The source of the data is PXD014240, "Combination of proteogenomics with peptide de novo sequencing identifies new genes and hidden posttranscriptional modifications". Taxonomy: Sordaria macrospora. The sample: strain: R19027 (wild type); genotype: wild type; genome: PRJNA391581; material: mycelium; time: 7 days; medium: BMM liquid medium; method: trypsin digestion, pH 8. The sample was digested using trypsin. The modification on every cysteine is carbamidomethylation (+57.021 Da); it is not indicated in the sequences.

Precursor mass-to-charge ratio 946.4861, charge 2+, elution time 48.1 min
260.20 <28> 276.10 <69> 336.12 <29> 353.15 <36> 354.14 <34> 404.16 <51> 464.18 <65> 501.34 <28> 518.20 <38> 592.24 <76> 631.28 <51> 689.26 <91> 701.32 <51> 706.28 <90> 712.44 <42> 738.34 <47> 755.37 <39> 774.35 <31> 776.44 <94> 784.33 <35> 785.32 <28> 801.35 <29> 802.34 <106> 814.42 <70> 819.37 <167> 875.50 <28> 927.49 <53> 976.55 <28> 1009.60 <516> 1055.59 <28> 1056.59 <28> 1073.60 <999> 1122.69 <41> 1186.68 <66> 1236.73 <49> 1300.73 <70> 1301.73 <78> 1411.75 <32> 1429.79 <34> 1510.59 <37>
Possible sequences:
* TSM(+15.99)QQNIPTVM(+15.99)QQLLK: 99%
Modified residues: oxidation on M3 and oxidation on M11
Formula: C79H138N22O27S2
Mass error: +1.8 ppm
Explained intensity: 87%
From protein: Importin N-terminal domain-containing protein (SMACR_05388, A0A8S8ZIZ8)
Location: 544-559
Stretches of unproven order: T1-M3, M11-Q12, Q13-L14, L15-K16
Assignments: 260.20 [y2]; 501.34 [y4]; 776.44 [y6]; 875.50 [y7]; 976.55 [y8]; 1073.60 [y9]; 1186.68 [y10]; 1300.73 [y11]; 336.12 [b3]; 464.18 [b4]; 592.24 [b5]; 706.28 [b6]; 819.37 [b7]; 712.44 [y6-CH4SO]; 1009.60 [y9-CH4SO]; 1055.59 [y9-H2O]; 1122.69 [y10-CH4SO]; 1236.73 [y11-CH4SO]; 1411.75 [y12-NH3]; 689.26 [b6-NH3]; 755.37 [b7-CH4SO]; 801.35 [b7-H2O]; 802.34 [b7-NH3]; 276.10 [int. M(+15.99)Q]; 404.16 [int. M(+15.99)QQ]; 518.20 [int. M(+15.99)QQN]; 701.32 [int. PTVM(+15.99)QQ]; 1056.59 [y9-H2O 13C]; 1301.73 [y11 13C]